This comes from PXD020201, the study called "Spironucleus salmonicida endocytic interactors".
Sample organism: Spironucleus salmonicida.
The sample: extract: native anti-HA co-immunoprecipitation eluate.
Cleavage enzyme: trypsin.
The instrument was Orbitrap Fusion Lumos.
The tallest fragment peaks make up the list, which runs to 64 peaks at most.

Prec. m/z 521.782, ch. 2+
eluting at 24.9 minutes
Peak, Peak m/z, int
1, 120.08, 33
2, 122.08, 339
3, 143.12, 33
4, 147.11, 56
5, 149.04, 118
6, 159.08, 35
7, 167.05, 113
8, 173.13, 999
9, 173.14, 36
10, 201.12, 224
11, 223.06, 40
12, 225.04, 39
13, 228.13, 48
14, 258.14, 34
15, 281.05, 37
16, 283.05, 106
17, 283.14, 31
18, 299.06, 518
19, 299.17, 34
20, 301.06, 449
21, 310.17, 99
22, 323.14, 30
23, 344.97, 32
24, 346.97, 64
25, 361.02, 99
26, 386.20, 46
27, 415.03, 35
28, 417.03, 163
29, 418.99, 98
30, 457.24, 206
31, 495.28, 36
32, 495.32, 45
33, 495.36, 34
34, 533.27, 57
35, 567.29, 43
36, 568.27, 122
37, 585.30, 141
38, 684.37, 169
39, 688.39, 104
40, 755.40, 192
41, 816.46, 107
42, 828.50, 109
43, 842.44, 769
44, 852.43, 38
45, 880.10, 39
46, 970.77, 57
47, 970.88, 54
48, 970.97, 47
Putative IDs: {"SLSAVQFYK": "secure"}
Share of listed intensity explained: 51%
Bonds covered: 7 of 8
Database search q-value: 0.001
Protein: FAM13A-like domain-containing protein (SS50377_10039, V6M0L6)
Taxon: Spironucleus salmonicida
Residues whose order the peaks leave open: S1-L2
Peaks accounted for:
y1 147.11
y2 310.17
y3 457.24
y4 585.30
y5 684.37
y6 755.40
y7 842.44
b2 201.12
y4-H2O 567.29
y4-NH3 568.27
a2 173.13
internal SA 159.08
internal VQ 228.13
internal SAV 258.14
internal AVQ 299.17
internal SAVQ 386.20
Imm-F 120.08